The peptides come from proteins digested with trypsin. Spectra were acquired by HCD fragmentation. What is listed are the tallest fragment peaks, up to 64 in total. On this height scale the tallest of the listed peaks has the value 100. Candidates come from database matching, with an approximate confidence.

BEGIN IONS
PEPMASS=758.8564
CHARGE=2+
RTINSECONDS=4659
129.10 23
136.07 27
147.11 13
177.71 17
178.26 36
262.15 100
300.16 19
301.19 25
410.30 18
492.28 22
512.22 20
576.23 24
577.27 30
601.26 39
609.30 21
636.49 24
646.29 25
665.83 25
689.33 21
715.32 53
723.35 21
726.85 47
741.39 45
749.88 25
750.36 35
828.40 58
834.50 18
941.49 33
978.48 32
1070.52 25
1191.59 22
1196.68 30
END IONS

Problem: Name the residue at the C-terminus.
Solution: R, arginine.

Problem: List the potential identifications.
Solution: ADIM(ox)ELLNHSDSR
Confidence: very strong
Not ruled out: n/a

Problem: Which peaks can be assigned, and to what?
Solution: 262.15 = y2, 300.16 = b3, 576.23 = b5, 601.26 = y5, 609.30 = y10²⁺, 665.83 = y11²⁺, 689.33 = b6, 715.32 = y6, 723.35 = y12²⁺, 750.36 = prec-NH3²⁺, 828.40 = y7, 941.49 = y8, 1070.52 = y9